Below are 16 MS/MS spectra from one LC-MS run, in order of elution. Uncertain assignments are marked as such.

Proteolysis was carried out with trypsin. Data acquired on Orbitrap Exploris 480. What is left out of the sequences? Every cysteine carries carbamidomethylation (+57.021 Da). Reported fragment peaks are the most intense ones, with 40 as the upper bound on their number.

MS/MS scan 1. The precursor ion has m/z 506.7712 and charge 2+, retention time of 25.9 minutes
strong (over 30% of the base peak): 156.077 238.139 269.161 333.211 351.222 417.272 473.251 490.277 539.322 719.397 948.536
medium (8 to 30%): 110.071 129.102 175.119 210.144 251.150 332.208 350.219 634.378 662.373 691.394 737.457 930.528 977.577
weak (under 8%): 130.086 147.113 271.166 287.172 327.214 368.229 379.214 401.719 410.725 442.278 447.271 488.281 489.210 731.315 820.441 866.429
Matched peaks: 147.113 = y1, 327.214 = b3, 662.373 = b6, 719.397 = b7, 866.429 = b8, 129.102 = y1-H2O, 130.086 = y1-NH3, 287.172 = y3-CH4SO, 634.378 = a6, 110.071 = Imm-H
Possible identities:
#1 GIRPTHGM(+15.99)K, 70%

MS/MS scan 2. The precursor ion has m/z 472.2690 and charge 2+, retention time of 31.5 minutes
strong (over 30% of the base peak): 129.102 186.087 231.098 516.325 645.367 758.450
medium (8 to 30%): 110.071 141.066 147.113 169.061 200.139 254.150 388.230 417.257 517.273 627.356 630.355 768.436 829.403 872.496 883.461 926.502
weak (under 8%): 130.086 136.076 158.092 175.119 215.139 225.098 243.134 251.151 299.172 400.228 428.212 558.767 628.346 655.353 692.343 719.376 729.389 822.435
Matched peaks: 147.113 = y1, 417.257 = y3, 516.325 = y4, 645.367 = y5, 758.450 = y6, 872.496 = y7, 186.087 = b2, 299.172 = b3, 428.212 = b4, 129.102 = y1-H2O, 130.086 = y1-NH3, 400.228 = y3-NH3, 627.356 = y5-H2O, 628.346 = y5-NH3, 169.061 = b2-NH3, 158.092 = a2, 215.139 = int IE-CO, 243.134 = int IE
Possible identities:
#1 ANIEVNRK, 95%

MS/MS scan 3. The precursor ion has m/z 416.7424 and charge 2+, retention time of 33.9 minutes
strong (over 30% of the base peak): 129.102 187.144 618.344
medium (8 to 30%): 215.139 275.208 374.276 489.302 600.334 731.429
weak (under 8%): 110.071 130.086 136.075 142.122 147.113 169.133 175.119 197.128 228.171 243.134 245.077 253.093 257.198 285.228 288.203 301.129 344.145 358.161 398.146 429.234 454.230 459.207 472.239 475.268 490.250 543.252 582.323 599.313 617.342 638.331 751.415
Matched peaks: 147.113 = y1, 374.276 = y3, 489.302 = y4, 618.344 = y5, 215.139 = b2, 459.207 = b4, 129.102 = y1-H2O, 130.086 = y1-NH3, 228.171 = y2-H2O, 600.334 = y5-H2O, 197.128 = b2-H2O, 187.144 = a2, 245.077 = int ED, 472.239 = int EDKV
Possible identities:
#1 LTEDKVK, 50%

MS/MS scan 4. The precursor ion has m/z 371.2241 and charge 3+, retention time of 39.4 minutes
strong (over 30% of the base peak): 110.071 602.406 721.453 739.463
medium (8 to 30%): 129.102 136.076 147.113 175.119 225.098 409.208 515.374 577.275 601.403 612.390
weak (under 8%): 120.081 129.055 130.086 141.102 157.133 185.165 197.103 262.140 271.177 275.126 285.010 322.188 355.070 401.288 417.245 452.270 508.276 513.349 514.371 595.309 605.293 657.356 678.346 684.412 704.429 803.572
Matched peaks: 147.113 = y1, 513.349 = y4, 684.412 = y6, 129.102 = y1-H2O, 130.086 = y1-NH3, 678.346 = b7-H2O, 185.165 = a2
Possible identities:
#1 VLNTGNPIRK, 55%

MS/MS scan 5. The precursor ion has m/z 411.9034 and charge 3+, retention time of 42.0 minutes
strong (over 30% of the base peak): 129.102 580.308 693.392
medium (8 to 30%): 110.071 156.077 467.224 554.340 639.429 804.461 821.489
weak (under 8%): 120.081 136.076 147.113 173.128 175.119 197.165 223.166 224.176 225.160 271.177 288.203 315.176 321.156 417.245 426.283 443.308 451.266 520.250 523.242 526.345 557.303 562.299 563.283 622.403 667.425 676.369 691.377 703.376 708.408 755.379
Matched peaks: 147.113 = y1, 467.224 = b4, 580.308 = b5, 693.392 = b6, 821.489 = b7, 129.102 = y1-H2O, 562.299 = b5-H2O, 804.461 = b7-NH3, 173.128 = a2, 110.071 = Imm-H
Possible identities:
#1 SIHELLKEHK, 45%

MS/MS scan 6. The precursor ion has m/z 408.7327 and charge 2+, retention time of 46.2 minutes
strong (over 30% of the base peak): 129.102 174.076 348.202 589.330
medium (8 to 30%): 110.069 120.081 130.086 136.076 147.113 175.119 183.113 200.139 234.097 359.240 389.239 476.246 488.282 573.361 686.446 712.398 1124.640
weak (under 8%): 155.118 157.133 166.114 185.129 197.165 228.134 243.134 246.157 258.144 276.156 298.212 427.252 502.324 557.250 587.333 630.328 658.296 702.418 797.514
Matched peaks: 175.119 = y1, 246.157 = y2, 359.240 = y3, 488.282 = y4, 589.330 = y5, 702.418 = y6, 228.134 = b2, 200.139 = a2
Possible identities:
#1 NLTELAR, 95%

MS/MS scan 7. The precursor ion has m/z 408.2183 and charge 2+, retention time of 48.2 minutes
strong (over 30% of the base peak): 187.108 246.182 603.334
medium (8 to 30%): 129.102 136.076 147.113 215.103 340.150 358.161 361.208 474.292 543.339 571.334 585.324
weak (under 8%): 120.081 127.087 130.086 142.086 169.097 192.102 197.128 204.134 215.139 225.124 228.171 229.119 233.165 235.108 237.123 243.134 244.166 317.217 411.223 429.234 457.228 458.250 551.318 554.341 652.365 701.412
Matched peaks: 147.113 = y1, 204.134 = y2, 317.217 = y3, 551.318 = y5, 652.365 = y6, 129.102 = y1-H2O, 130.086 = y1-NH3, 187.108 = y2-NH3, 237.123 = a2, 120.081 = Imm-F, 136.076 = Imm-Y
Possible identities:
#1 YTSFIGK, 85%

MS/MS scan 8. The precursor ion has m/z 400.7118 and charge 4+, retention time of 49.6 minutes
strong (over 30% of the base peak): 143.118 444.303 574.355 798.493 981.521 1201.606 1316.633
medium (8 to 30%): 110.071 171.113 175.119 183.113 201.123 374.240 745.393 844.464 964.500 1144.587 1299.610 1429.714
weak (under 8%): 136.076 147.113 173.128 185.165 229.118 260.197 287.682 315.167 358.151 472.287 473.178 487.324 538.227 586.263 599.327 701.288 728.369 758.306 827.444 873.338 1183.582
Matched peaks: 175.119 = y1, 444.303 = y3, 745.393 = y6, 844.464 = y7, 981.521 = y8, 1144.587 = y9, 1201.606 = y10, 1316.633 = y11, 1429.714 = y12, 171.113 = b2, 599.327 = y5-NH3, 728.369 = y6-NH3, 827.444 = y7-NH3, 964.500 = y8-NH3, 1299.610 = y11-NH3, 143.118 = a2, 201.123 = int ID-CO, 229.118 = int ID, 358.151 = int GYH, 473.178 = int DGYH, 110.071 = Imm-H, 136.076 = Imm-Y
Possible identities:
#1 AVIDGYHVEGDLRR, 99%

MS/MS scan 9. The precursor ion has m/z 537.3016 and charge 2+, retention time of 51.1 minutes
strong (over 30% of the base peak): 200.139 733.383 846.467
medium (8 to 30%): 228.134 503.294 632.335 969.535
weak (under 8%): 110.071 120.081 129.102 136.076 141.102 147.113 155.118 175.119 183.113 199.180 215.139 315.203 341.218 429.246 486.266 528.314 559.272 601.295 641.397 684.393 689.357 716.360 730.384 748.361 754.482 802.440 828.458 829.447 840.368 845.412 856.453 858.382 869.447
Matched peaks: 175.119 = y1, 503.294 = y4, 632.335 = y5, 733.383 = y6, 846.467 = y7, 228.134 = b2, 341.218 = b3, 486.266 = y4-NH3, 716.360 = y6-NH3, 828.458 = y7-H2O, 829.447 = y7-NH3, 200.139 = a2, 215.139 = int IT
Possible identities:
#1 NIITESQLR, 95%
Likely also present: EKDPTTGELLVNPAK, charge 3, m/z 537.96; its peaks: 147.113 = y1, 315.203 = y3, 429.246 = y4, 528.314 = y5, 641.397 = y6, 754.482 = y7, 858.382 = b8

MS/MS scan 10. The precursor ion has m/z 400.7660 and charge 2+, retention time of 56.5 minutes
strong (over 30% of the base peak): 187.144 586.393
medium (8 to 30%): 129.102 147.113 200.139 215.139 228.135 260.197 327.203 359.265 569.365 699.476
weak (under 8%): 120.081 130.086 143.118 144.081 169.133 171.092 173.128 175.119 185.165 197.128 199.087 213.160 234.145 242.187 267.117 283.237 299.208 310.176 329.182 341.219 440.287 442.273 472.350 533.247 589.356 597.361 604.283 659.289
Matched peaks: 147.113 = y1, 260.197 = y2, 359.265 = y3, 472.350 = y4, 586.393 = y5, 699.476 = y6, 215.139 = b2, 329.182 = b3, 129.102 = y1-H2O, 130.086 = y1-NH3, 242.187 = y2-H2O, 569.365 = y5-NH3, 197.128 = b2-H2O, 187.144 = a2, 185.165 = int LV-CO, 200.139 = int IN-CO, 213.160 = int LV, 228.135 = int IN, 327.203 = int NLV, 341.219 = int INL, 440.287 = int INLV
Possible identities:
#1 TINLVLK, 95%

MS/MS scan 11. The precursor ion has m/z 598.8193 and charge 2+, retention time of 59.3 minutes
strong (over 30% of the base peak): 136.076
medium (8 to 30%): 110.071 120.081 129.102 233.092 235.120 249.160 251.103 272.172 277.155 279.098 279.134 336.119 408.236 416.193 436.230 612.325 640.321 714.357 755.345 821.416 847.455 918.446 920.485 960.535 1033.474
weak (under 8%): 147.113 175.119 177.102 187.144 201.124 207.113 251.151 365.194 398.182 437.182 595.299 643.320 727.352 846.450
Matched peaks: 147.113 = y1, 821.416 = y7, 920.485 = y8, 277.155 = b2, 129.102 = y1-H2O, 249.160 = a2, 120.081 = Imm-F, 136.076 = Imm-Y
Possible identities:
#1 IYVGQLDFNK, 70%

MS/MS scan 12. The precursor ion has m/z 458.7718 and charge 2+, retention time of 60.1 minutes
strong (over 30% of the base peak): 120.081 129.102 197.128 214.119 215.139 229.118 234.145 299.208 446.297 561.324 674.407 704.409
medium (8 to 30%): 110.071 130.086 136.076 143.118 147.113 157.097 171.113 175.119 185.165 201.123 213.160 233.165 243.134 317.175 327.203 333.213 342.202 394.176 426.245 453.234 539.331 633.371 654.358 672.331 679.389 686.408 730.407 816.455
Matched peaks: 147.113 = y1, 234.145 = y2, 333.213 = y3, 446.297 = y4, 561.324 = y5, 674.407 = y6, 243.134 = b2, 129.102 = y1-H2O, 130.086 = y1-NH3, 453.234 = b4-H2O, 215.139 = a2, 342.202 = int LLD
Possible identities:
#1 ELLDLVSK, 98%

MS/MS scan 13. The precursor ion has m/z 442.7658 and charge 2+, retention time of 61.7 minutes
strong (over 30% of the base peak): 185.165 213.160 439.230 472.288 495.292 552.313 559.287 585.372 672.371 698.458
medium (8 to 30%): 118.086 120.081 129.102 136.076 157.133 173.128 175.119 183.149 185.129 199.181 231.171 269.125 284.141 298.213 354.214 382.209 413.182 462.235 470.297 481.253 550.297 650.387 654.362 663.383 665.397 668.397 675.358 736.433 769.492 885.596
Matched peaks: 462.235 = y3, 559.287 = y4, 672.371 = y5, 213.160 = b2, 129.102 = y1-H2O, 654.362 = y5-H2O, 185.165 = a2, 413.182 = int PWE
Possible identities:
#1 VILPWEK, 40%
Likely also present: LAILPISR, charge 2, m/z 441.79; its peaks: 175.119 = y1, 185.129 = b2, 298.213 = b3, 472.288 = y4, 585.372 = y5, 698.458 = y6, 769.492 = y7

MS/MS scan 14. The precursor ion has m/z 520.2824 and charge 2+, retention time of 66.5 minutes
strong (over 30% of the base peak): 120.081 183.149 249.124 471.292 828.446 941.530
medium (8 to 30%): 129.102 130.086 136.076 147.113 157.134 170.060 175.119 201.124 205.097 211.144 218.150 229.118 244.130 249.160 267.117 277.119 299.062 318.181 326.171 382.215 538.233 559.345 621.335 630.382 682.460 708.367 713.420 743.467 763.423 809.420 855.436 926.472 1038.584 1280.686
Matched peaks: 175.119 = y1, 621.335 = y5, 708.367 = y6, 855.436 = y7, 926.472 = y8, 157.134 = a2, 120.081 = Imm-F
Possible identities:
#1 LAFSLAFDR, 95%

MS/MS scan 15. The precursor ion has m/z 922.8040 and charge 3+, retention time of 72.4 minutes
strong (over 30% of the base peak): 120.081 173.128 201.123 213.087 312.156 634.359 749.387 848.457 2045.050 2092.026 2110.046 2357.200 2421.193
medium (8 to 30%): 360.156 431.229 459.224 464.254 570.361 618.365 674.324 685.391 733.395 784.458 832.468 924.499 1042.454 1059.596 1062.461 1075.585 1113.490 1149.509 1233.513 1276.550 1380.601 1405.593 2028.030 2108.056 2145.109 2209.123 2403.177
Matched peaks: 464.254 = y4, 634.359 = y6, 2108.056 = y20, 201.123 = b2, 570.361 = y6-CH4SO, 173.128 = a2, 312.156 = int PDV, 360.156 = int FPD, 431.229 = int LGLM(+15.99), 459.224 = int FPDV, 120.081 = Imm-F
Possible identities:
#1 SIFPDVPAGHWSNGNINIVNGLGLM(+15.99)K, 60%

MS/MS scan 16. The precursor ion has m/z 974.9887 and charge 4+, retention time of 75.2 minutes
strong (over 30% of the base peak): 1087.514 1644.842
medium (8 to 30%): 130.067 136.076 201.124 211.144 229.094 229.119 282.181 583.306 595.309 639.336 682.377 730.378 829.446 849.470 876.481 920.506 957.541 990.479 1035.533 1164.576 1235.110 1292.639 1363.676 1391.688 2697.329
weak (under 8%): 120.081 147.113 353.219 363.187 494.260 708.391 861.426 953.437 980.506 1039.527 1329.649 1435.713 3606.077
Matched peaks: 147.113 = y1, 861.426 = y7, 990.479 = y8, 1087.514 = y9, 1329.649 = y11, 229.119 = b2, 1235.110 = b23²⁺, 2697.329 = b25, 130.067 = y2-NH3²⁺, 201.124 = a2, 120.081 = Imm-F, 136.076 = Imm-Y
Possible identities:
#1 VEGNLAFVGVADYAQHHLGDIVYVELPEIDDEIEK, 60%